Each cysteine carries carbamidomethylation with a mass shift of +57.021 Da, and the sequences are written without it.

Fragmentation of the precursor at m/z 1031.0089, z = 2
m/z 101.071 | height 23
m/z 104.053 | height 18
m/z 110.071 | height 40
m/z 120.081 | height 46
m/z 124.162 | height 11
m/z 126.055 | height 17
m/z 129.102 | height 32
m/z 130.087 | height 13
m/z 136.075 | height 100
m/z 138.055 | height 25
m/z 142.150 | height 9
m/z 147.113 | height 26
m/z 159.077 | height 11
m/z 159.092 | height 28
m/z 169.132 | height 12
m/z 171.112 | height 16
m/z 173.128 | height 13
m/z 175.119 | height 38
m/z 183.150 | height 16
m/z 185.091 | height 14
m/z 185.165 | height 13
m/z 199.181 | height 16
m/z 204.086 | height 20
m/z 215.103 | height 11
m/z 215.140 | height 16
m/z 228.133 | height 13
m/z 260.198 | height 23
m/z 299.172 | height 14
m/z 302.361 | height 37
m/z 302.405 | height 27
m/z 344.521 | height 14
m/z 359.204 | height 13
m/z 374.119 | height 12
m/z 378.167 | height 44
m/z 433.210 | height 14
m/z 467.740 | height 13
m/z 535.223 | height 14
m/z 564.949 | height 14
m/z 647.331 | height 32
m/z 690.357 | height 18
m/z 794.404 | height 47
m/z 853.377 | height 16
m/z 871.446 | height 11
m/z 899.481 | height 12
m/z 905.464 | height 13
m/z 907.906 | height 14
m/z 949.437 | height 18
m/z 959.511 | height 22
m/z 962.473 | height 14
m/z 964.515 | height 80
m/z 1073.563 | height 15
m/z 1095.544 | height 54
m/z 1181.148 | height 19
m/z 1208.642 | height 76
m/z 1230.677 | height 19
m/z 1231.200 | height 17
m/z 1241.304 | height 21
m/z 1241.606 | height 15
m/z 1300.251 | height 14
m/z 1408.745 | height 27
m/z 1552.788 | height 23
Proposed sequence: VDYMGSSILMGIFSNADLK
Confidence in the match: 99%
Alternatives: none close
PTMs: none
Elemental formula: C91H145N21O29S2
Calculated monoisotopic mass: 2059.9958 Da
Backbone bonds with an ion: 11 of 18
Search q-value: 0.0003
Precursor neutral mass: 2060.003 Da
Peak annotations: immonium M 104.05 | immonium F 120.08 | y1-H2O 129.10 | y1-NH3 130.09 | immonium Y 136.08 | y1 147.11 | int. GI 171.11 | b2 215.10 | y2 260.20 | b3 378.17 | y6 647.33 | y7 794.40 | b8 853.38 | y9 964.52 | y10 1095.54 | y11 1208.64 | y13 1408.75 | y15 1552.79

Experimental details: The study's record names Mus musculus and Rattus norvegicus. Conditions of this sample: material: brain membrane fraction; treatment: none (input membranes); method: Q Exactive HF-X, HCD top25. Proteins were cut into peptides with trypsin. Fragmentation was done with HCD.